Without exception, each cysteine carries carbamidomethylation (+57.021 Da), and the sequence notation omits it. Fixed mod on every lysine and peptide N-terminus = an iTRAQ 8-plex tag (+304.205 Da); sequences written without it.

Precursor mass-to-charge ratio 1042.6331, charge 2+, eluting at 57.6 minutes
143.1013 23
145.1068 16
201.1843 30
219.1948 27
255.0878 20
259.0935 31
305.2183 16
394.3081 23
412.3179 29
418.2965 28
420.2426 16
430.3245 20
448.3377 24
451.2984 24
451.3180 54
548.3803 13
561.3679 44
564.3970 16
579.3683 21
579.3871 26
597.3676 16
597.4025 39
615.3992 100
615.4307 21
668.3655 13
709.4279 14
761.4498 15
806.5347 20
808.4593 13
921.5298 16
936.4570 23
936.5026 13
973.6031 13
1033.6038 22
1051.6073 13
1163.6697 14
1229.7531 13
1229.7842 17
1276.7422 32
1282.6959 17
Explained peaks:
418.2965	b1
451.3180	y1
564.3970	y2
709.4279	b4
806.5347	y4
1033.6038	precursor-H2O++
1163.6697	y7
1276.7422	y8
Proposed sequence: LGFSVLELDELLK
Conf.: confident
Calculated mass: 2083.2390 Da
Precursor mass error: +6.1 ppm
Share of listed intensity explained: 21%
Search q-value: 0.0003
Residues whose order the peaks leave open: G2-S4, E7-D9, E10-L11

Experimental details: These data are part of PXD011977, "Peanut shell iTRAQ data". Taxonomy: Arachis hypogaea. The sample: run type: fraction series; material: shell; extract: high-pH reversed-phase peptide fraction; itraq channels: mixed treatment conditions. The digestion used trypsin. MS used: TripleTOF 5600.